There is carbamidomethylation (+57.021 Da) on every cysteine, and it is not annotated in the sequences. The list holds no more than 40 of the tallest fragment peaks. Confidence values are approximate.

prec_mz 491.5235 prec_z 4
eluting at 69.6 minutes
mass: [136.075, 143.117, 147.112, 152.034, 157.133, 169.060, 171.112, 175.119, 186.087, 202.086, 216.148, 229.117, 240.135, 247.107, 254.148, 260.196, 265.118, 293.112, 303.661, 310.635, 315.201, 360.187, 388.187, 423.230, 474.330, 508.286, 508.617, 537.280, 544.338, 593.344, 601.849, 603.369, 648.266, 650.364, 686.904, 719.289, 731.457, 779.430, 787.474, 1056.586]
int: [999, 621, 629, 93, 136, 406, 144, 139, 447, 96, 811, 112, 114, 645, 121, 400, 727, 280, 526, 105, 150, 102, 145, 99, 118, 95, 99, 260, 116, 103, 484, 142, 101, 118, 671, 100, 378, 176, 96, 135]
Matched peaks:
147.112: y1+ +K
260.196: y2+ +L
474.330: y4+ +TI
603.369: y5+ +E
731.457: y6+ +K
544.338: y9++ +EKV
601.849: y10++ +D
686.904: y12++ +GI
293.112: b2+ +EY
593.344: y10-NH3++
388.187: b3-H2O+
265.118: a2+
143.117: internal IG-CO
171.112: internal IG
186.087: internal GQ
229.117: internal ID
136.075: imm(Y)
Sequences that fit: {"EYIGQGIDEKVKETILK": "99%"}
Chemical formula: C88H147N21O29
Theoretical neutral mass: 1962.0674 Da
Share of listed intensity explained: 58%
Cleavages seen: 9 of 16
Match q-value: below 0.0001
Protein's organism: Streptococcus mutans
Neutral mass: 1962.065 Da

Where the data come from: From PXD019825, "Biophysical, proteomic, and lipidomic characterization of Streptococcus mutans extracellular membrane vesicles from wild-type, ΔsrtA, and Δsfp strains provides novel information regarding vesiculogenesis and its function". The sample was obtained from Streptococcus mutans serotype C. Sample details: material: cytoplasmic membrane; medium: Terleckyj defined medium; genotype: wild type. The protease used was trypsin. The spectra were recorded on Q Exactive HF.